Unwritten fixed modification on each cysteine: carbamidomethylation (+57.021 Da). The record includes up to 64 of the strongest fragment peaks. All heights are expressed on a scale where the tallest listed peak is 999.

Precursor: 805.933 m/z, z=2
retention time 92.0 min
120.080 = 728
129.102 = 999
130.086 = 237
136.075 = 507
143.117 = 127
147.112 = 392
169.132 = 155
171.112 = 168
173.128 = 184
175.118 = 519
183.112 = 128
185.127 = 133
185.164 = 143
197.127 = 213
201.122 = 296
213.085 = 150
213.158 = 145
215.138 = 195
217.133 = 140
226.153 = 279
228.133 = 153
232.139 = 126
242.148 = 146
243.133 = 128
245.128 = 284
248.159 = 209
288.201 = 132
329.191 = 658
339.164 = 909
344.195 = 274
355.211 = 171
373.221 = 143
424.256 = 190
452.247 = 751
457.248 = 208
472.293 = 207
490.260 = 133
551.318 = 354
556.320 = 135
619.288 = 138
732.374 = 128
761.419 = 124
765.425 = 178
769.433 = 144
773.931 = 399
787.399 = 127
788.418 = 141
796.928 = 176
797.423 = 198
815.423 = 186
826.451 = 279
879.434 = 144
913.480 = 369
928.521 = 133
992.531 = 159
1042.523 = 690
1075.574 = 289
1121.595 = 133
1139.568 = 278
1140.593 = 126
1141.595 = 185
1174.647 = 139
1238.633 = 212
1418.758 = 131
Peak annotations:
  120.08 Imm-F
  129.10 y1-H2O
  130.09 y1-NH3
  147.11 y1
  226.15 b2
  248.16 y2
  344.20 y3-H2O
  355.21 b3-H2O
  373.22 b3
  472.29 b4
  490.26 y4
  773.93 parent-CH4SO²⁺
  796.93 parent-H2O²⁺
  797.42 parent-NH3²⁺
  815.42 y7-CH4SO
  1075.57 y9-CH4SO
  1121.60 b9
  1139.57 y9
  1238.63 y10
  1418.76 y12-CH4SO
Leading candidate: KPFVFLM[+15.9949]IEQNTK [very strong, 99%]
Modified residues: oxidation on M7; Formula: C75H119N17O20S; Explained intensity: 35%; Organism: Homo sapiens; Measured neutral mass: 1609.851 Da; Order not shown by the fragments: K1-P2, F5-E9, Q10-N11

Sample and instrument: Sample species: Homo sapiens. Conditions of this sample: material: dental calculus (archaeological). The protease here was trypsin. Mass spectrometer: Q Exactive Plus. Fragmentation method: HCD.